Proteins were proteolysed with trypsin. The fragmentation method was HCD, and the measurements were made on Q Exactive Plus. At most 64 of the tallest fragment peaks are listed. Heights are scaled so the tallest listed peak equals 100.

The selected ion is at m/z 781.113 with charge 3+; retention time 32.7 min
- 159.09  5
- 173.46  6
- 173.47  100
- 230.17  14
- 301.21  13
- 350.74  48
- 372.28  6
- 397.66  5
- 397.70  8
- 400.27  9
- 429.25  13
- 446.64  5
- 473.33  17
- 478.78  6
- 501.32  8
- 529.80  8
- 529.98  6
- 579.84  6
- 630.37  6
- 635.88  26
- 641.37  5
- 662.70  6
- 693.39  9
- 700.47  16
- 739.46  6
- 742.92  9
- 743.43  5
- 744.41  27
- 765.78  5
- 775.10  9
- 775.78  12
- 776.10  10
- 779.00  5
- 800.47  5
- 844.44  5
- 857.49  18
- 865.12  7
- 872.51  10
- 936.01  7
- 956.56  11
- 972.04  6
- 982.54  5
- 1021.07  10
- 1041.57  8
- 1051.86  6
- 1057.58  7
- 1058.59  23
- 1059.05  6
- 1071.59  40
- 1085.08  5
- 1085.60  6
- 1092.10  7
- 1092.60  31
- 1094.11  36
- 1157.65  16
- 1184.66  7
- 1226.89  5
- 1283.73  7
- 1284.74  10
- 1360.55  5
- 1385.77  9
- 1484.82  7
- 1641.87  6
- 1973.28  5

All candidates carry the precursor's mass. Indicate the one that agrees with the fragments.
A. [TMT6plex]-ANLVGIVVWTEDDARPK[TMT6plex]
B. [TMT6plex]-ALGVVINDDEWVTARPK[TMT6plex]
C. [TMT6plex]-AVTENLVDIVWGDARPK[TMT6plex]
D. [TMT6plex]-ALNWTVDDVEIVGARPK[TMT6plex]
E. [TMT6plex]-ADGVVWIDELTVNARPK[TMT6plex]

Chosen: C ([TMT6plex]-AVTENLVDIVWGDARPK[TMT6plex]). Matched b and y ions by option: 6 for A, 7 for B, 24 for C, 6 for D and 8 for E.

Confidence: 0.99
Identified fragments: 473.33 is y2, 700.47 is y4, 350.74 is y4²⁺, 872.51 is y6, 1058.59 is y7, 529.80 is y7²⁺, 1157.65 is y8, 635.88 is y9²⁺, 1385.77 is y10, 693.39 is y10²⁺, 1484.82 is y11, 742.92 is y11²⁺, 1021.07 is y16²⁺, 301.21 is b1, 400.27 is b2, 501.32 is b3, 630.37 is b4, 744.41 is b5, 857.49 is b6, 956.56 is b7, 1071.59 is b8, 1184.66 is b9, 1283.73 is b10, 1641.87 is b13, 1041.57 is y7-NH3, 372.28 is a2, 775.10 is parent-H2O³⁺, 159.09 is immonium W, 230.17 is intact tag, 1284.74 is b10+i